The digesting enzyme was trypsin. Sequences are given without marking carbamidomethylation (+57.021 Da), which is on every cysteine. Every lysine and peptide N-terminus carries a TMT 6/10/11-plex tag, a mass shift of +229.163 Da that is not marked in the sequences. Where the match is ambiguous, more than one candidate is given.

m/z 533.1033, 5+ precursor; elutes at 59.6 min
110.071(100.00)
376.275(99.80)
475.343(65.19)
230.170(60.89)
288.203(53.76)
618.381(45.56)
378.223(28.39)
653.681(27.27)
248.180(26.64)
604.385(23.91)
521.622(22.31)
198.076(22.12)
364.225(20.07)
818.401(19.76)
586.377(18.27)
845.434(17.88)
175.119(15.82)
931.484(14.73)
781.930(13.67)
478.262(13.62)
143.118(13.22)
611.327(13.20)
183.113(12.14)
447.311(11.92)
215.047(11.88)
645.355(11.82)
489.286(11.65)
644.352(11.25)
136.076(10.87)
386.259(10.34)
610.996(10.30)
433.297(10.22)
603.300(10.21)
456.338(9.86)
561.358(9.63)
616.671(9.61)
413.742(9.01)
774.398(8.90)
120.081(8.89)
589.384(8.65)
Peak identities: y1 = 376.275; y2 = 475.343; y3 = 604.385; b6 = 818.401; b7 = 931.484; b9++ = 603.300; b10++ = 781.930; b10+++ = 521.622; b14+++ = 610.996; b15+++ = 653.681; y3-H2O = 586.377; imm H = 110.071; whole tag = 230.170; b14+++ M+1 = 611.327
Sequence: CGSLGNIHHKPGGGQVEVK
Match probability: 99%
Not ruled out: n/a
Modifications: only the fixed ones
Elemental formula: C107[13C]12H196N31[15N]3O32S
Calculated monoisotopic mass: 2660.4789 Da
Cleavages seen: 9 of 18
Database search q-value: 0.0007
Protein match: Microtubule-associated protein tau (MAPT, P10636)
Position in protein: 639-657
Neutral mass: 2660.480 Da
Residues the ladder does not order: C1-N6, P11-G14